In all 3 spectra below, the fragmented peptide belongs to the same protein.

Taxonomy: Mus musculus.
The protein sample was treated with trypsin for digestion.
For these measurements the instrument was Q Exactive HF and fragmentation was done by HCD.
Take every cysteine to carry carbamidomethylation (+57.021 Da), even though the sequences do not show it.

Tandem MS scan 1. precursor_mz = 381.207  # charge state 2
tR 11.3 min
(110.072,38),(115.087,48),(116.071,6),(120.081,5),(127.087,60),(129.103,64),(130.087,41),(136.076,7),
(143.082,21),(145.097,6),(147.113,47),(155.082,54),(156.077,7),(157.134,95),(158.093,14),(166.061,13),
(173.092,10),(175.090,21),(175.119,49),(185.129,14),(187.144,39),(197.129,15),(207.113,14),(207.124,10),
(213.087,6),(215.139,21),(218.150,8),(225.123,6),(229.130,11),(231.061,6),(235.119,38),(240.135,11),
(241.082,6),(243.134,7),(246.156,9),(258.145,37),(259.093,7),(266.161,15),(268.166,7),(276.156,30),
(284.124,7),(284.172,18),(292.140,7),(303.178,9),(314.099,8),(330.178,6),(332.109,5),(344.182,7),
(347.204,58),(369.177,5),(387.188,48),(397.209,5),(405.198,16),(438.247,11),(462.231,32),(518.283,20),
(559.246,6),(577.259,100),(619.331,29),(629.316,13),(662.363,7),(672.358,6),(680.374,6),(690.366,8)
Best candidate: AATLEEK
Match probability: 0.99
Labelled peaks:
(110.072,38) <?>,(115.087,48) <a2>,(116.071,6) <?>,(120.081,5) <?>,(127.087,60) <?>,(129.103,64) <y1-H2O>,(130.087,41) <y1-NH3>,(136.076,7) <?>,
(143.082,21) <b2>,(145.097,6) <?>,(147.113,47) <y1>,(155.082,54) <?>,(156.077,7) <?>,(157.134,95) <?>,(158.093,14) <?>,(166.061,13) <?>,
(173.092,10) <?>,(175.090,21) <?>,(175.119,49) <?>,(185.129,14) <?>,(187.144,39) <?>,(197.129,15) <?>,(207.113,14) <?>,(207.124,10) <?>,
(213.087,6) <?>,(215.139,21) <?>,(218.150,8) <?>,(225.123,6) <?>,(229.130,11) <?>,(231.061,6) <?>,(235.119,38) <?>,(240.135,11) <?>,
(241.082,6) <?>,(243.134,7) <?>,(246.156,9) <?>,(258.145,37) <y2-H2O>,(259.093,7) <?>,(266.161,15) <?>,(268.166,7) <?>,(276.156,30) <y2>,
(284.124,7) <?>,(284.172,18) <?>,(292.140,7) <?>,(303.178,9) <?>,(314.099,8) <?>,(330.178,6) <?>,(332.109,5) <?>,(344.182,7) <int TLE>,
(347.204,58) <?>,(369.177,5) <?>,(387.188,48) <y3-H2O>,(397.209,5) <?>,(405.198,16) <y3>,(438.247,11) <?>,(462.231,32) <?>,(518.283,20) <y4>,
(559.246,6) <?>,(577.259,100) <?>,(619.331,29) <y5>,(629.316,13) <?>,(662.363,7) <?>,(672.358,6) <y6-H2O>,(680.374,6) <?>,(690.366,8) <y6>

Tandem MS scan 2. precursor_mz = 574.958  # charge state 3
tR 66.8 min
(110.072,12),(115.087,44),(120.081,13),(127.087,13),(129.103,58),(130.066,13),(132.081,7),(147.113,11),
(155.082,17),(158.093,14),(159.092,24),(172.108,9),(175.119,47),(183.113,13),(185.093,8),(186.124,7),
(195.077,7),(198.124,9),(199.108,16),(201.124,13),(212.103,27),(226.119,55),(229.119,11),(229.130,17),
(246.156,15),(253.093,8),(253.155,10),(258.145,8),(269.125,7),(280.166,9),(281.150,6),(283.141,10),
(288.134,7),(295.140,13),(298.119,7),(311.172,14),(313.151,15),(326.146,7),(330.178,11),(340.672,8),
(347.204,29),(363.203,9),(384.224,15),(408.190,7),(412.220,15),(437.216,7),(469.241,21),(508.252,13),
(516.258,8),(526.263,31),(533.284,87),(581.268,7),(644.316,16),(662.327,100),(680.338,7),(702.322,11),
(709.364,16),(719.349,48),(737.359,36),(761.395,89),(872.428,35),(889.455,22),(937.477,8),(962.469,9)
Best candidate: TPNVGGPGGPQVEWTAR
Match probability: 0.98
Labelled peaks:
(110.072,12) <?>,(115.087,44) <?>,(120.081,13) <?>,(127.087,13) <int GP-CO>,(129.103,58) <?>,(130.066,13) <?>,(132.081,7) <?>,(147.113,11) <?>,
(155.082,17) <int GP>,(158.093,14) <y1-NH3>,(159.092,24) <imm(W)>,(172.108,9) <?>,(175.119,47) <y1>,(183.113,13) <?>,(185.093,8) <?>,(186.124,7) <?>,
(195.077,7) <?>,(198.124,9) <int PQ-CO>,(199.108,16) <b2>,(201.124,13) <int VE-CO>,(212.103,27) <int PN>,(226.119,55) <int PQ>,(229.119,11) <int VE>,(229.130,17) <y2-NH3>,
(246.156,15) <y2>,(253.093,8) <?>,(253.155,10) <?>,(258.145,8) <?>,(269.125,7) <int GGPG>,(280.166,9) <?>,(281.150,6) <?>,(283.141,10) <int GPQ>,
(288.134,7) <int WT>,(295.140,13) <b3-H2O>,(298.119,7) <?>,(311.172,14) <int PNV>,(313.151,15) <b3>,(326.146,7) <?>,(330.178,11) <y3-NH3>,(340.672,8) <?>,
(347.204,29) <y3>,(363.203,9) <?>,(384.224,15) <a4>,(408.190,7) <?>,(412.220,15) <b4>,(437.216,7) <int PGGPQ>,(469.241,21) <b5>,(508.252,13) <b6-H2O>,
(516.258,8) <y4-NH3>,(526.263,31) <b6>,(533.284,87) <y4>,(581.268,7) <?>,(644.316,16) <y5-H2O>,(662.327,100) <y5>,(680.338,7) <b8>,(702.322,11) <?>,
(709.364,16) <a9>,(719.349,48) <b9-H2O>,(737.359,36) <b9>,(761.395,89) <y6>,(872.428,35) <y7-NH3>,(889.455,22) <y7>,(937.477,8) <?>,(962.469,9) <b11>

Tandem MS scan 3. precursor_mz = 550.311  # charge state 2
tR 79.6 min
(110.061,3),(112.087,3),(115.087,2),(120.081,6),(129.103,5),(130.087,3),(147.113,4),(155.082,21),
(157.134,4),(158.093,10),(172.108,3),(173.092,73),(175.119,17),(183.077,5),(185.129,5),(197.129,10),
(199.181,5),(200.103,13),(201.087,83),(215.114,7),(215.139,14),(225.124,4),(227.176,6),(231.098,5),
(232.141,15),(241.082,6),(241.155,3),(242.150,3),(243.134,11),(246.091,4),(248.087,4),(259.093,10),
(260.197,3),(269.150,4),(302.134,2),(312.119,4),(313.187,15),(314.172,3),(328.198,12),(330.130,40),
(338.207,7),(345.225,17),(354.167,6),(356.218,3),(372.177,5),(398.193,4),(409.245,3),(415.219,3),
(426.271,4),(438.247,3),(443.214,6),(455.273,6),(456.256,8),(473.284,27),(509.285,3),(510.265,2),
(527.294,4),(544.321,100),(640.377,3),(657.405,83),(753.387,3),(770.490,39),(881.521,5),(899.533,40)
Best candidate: AEELLAQLGR
Match probability: 0.99
Labelled peaks:
(110.061,3) <?>,(112.087,3) <imm(R-NH3)>,(115.087,2) <?>,(120.081,6) <?>,(129.103,5) <?>,(130.087,3) <?>,(147.113,4) <?>,(155.082,21) <?>,
(157.134,4) <int LA-CO>,(158.093,10) <y1-NH3>,(172.108,3) <int AQ-CO>,(173.092,73) <a2>,(175.119,17) <y1>,(183.077,5) <b2-H2O>,(185.129,5) <int LA>,(197.129,10) <?>,
(199.181,5) <int LL-CO>,(200.103,13) <int AQ>,(201.087,83) <b2>,(215.114,7) <y2-NH3>,(215.139,14) <int EL-CO>,(225.124,4) <int EL-H2O>,(227.176,6) <int LL>,(231.098,5) <int EE-CO>,
(232.141,15) <y2>,(241.082,6) <int EE-H2O>,(241.155,3) <?>,(242.150,3) <int QL>,(243.134,11) <int EL>,(246.091,4) <?>,(248.087,4) <?>,(259.093,10) <int EE>,
(260.197,3) <?>,(269.150,4) <?>,(302.134,2) <a3>,(312.119,4) <b3-H2O>,(313.187,15) <int LAQ>,(314.172,3) <?>,(328.198,12) <y3-NH3>,(330.130,40) <b3>,
(338.207,7) <int ELL-H2O>,(345.225,17) <y3>,(354.167,6) <int EEL-H2O>,(356.218,3) <int ELL>,(372.177,5) <int EEL>,(398.193,4) <?>,(409.245,3) <?>,(415.219,3) <a4>,
(426.271,4) <int LLAQ>,(438.247,3) <?>,(443.214,6) <b4>,(455.273,6) <y4-H2O>,(456.256,8) <y4-NH3>,(473.284,27) <y4>,(509.285,3) <?>,(510.265,2) <?>,
(527.294,4) <y5-NH3>,(544.321,100) <y5>,(640.377,3) <y6-NH3>,(657.405,83) <y6>,(753.387,3) <?>,(770.490,39) <y7>,(881.521,5) <y8-H2O>,(899.533,40) <y8>

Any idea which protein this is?
Myosin-14 (Myh14, Q6URW6).